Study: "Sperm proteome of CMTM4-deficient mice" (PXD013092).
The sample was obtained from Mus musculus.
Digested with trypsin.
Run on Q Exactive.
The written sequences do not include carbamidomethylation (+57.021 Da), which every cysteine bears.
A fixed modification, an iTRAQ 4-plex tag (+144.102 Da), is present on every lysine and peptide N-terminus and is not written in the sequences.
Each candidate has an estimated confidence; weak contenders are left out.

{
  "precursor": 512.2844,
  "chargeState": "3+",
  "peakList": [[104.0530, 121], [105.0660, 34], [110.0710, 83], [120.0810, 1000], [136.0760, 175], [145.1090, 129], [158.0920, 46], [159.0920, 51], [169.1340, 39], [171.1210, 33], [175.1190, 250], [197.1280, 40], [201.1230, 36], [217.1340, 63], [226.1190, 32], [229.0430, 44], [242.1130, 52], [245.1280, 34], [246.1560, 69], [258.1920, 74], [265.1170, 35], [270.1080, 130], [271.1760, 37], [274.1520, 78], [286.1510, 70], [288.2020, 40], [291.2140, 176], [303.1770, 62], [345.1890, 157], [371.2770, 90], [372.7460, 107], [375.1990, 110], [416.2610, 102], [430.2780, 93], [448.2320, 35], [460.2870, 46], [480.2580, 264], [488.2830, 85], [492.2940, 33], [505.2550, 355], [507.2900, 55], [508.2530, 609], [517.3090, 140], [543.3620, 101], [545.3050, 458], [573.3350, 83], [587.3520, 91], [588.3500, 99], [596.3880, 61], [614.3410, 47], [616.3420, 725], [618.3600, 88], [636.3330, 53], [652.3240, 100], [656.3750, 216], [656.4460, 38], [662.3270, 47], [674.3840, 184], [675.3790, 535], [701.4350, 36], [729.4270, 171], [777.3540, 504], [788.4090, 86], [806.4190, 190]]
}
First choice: TELGALMGTTLQR [confident]
Mass error: +0.5 ppm
Intensity explained: 39%
Bonds covered: 12 of 12
Protein match: Ubiquitin carboxyl-terminal hydrolase 4 (Usp4, P35123)
Position in protein: 18-30
Order not fixed by the main ion series: none
Marked peaks:
imm M: 104.0530
tag ion: 145.1090
y1-NH3: 158.0920
y1: 175.1190
b1: 246.1560
y2-NH3: 286.1510
y2: 303.1770
b2: 375.1990
y3: 416.2610
a3: 460.2870
b3: 488.2830
y4: 517.3090
b4: 545.3050
a5: 588.3500
b5: 616.3420
y5: 618.3600
y6: 675.3790
a6: 701.4350
b6: 729.4270
y7-H2O: 788.4090
y7: 806.4190